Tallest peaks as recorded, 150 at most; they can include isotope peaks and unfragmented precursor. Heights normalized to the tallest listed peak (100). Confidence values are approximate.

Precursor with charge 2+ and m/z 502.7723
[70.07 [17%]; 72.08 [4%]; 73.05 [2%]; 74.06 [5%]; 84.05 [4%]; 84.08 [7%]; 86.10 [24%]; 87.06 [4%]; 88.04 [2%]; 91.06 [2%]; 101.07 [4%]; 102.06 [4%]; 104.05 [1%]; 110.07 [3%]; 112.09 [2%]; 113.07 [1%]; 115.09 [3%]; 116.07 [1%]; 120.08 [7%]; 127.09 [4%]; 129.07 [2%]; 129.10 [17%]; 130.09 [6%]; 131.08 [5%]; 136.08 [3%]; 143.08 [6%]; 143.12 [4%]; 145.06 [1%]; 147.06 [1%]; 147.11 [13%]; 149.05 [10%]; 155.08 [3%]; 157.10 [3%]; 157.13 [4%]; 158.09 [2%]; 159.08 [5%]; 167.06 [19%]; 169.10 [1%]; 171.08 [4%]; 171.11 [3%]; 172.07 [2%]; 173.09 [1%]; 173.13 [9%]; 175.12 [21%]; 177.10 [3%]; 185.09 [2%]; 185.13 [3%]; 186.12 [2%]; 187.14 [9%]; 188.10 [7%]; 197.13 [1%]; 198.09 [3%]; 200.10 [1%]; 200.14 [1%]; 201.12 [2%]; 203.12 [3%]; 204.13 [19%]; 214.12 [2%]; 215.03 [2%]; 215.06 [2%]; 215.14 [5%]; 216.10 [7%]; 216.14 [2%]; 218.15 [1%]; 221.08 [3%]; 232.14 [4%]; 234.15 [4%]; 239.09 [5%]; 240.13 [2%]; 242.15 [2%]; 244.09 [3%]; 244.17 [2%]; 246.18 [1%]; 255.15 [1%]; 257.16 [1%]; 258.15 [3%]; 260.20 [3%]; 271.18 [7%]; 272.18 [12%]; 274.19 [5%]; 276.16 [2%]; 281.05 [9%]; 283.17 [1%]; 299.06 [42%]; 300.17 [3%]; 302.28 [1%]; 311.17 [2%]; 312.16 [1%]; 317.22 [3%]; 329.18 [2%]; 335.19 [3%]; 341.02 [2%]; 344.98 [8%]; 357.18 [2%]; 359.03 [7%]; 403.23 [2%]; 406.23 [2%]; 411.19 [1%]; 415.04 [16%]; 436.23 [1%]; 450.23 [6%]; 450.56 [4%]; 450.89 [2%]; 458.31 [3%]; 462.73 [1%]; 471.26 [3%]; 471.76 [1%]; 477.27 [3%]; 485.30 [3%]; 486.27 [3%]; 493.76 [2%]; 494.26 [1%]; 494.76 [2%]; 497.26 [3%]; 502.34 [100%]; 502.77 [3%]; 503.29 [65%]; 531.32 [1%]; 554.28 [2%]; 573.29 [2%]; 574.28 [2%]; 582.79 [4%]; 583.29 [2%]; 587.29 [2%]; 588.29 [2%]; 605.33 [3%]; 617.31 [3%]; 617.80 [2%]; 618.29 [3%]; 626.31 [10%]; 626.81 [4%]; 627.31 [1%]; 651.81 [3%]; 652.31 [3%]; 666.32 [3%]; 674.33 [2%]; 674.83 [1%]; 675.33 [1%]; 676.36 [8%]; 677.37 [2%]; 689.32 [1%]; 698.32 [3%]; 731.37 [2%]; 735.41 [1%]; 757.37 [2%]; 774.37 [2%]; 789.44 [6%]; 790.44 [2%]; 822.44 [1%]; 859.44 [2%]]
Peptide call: NTLAQAATSK [confident]
Modifications: none
Calculated mass: 1003.5298 Da
Error: +0.2 ppm
Share of listed intensity explained: 19%
Bonds covered: 8 of 9
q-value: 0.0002
Organism: Ectocarpus siliculosus
Order taken from the database: N1-T2
Ions assigned: 74.06 (immonium T), 84.05 (immonium Q-NH3), 84.08 (immonium K-NH3), 86.10 (immonium L/I), 87.06 (a1), 101.07 (immonium Q), 129.10 (y1-H2O), 130.09 (y1-NH3), 147.11 (y1), 188.10 (a2), 198.09 (b2-H2O), 216.10 (b2), 216.14 (y2-H2O), 234.15 (y2), 311.17 (b3-H2O), 312.16 (b3-NH3), 329.18 (b3), 335.19 (y3), 406.23 (y4), 477.27 (y5), 493.76 (precursor-H2O++), 494.26 (precursor-NH3++), 502.77 (precursor++), 605.33 (y6), 676.36 (y7), 677.37 (y7 M+1), 789.44 (y8), 790.44 (y8 M+1)

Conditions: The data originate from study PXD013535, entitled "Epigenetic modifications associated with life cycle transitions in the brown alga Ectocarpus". The specimen is from Ectocarpus siliculosus. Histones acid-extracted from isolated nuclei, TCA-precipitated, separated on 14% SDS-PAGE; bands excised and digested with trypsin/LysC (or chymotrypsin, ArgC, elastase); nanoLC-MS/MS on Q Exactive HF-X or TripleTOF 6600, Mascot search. The proteins were cleaved with trypsin. Acquired on Q Exactive HF-X with HCD.